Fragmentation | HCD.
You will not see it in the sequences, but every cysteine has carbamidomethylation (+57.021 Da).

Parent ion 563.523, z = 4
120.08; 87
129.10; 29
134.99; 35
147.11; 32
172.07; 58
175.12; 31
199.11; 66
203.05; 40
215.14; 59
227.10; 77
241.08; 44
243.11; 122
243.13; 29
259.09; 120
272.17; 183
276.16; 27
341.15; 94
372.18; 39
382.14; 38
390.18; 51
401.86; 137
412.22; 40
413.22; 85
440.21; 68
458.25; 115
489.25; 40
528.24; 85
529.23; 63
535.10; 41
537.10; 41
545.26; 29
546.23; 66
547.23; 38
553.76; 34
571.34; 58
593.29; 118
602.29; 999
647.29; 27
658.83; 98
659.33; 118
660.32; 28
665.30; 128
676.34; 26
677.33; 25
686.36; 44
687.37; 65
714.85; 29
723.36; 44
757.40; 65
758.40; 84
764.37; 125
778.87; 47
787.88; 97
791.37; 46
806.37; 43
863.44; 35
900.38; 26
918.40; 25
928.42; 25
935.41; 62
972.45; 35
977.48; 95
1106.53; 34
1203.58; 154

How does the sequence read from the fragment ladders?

The precursor is at m/z 563.523, its charge is 4+, and its neutral mass is 2250.063 Da.

In the y series, reading runs from the C-terminus and begins at water plus a proton (19.018):
y1 147.11: +128.09 = K
y2 276.16: +129.05 = E
y3 413.22: +137.06 = H
y4 528.24: +115.02 = D
y5 665.30: +137.06 = H
y6 764.37: +99.07 = V
y7 863.44: +99.07 = V
y8 977.48: +114.04 = N
y9 1106.53: +129.05 = E
y10 1203.58: +97.05 = P
Step from the last y ion to MH+: 1047.49 = a gap of unknown composition

b series, read from the N-terminus, starting from a proton (1.007):
b2 172.07: +171.06 = tentatively G + N, order unknown
b3 243.11: +71.04 = A
b4 390.18: +147.07 = F
b? 677.33: +287.15 = tentatively M + R, order unknown
b? 806.37: +129.04 = E
b? 935.41: +129.04 = E

Across the two ladders, b 935.41 to the complement of y 1203.58: 113.09 = L/I

Together the steps give (171.06 Da)AF(287.15 Da)EELPENVVHDHEK, with each open stretch written as its mass. Each L may be isoleucine.

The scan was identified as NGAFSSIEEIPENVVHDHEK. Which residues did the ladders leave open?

The gap of 171.06 is NG, calculated 171.064.
The gap of 287.15 is SSI, calculated 287.148.
Calculated mass 2250.055 Da; observed 2250.063 Da.

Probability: 99%
Identified fragments:
120.08 → F immonium
129.10 → y1-H2O
147.11 → y1
172.07 → b2
199.11 → int(PE-CO)
215.14 → int(IE-CO)
227.10 → int(PE)
241.08 → int(EE-H2O)
243.11 → b3
243.13 → int(IE)
259.09 → int(EE)
276.16 → y2
341.15 → int(PEN)
372.18 → int(IEE)
382.14 → int(DHE)
390.18 → b4
401.86 → y10 3+
413.22 → y3
440.21 → int(PENV)
489.25 → y8 2+
528.24 → y4
545.26 → y9-NH3 2+
546.23 → b6-H2O
553.76 → y9 2+
593.29 → y10-H2O 2+
602.29 → y10 2+
647.29 → y5-H2O
658.83 → y11 2+
665.30 → y5
676.34 → int(PENVVH)
677.33 → b7
723.36 → y12 2+
764.37 → y6
778.87 → y13-H2O 2+
787.88 → y13 2+
806.37 → b8
863.44 → y7
935.41 → b9
977.48 → y8
1106.53 → y9
1203.58 → y10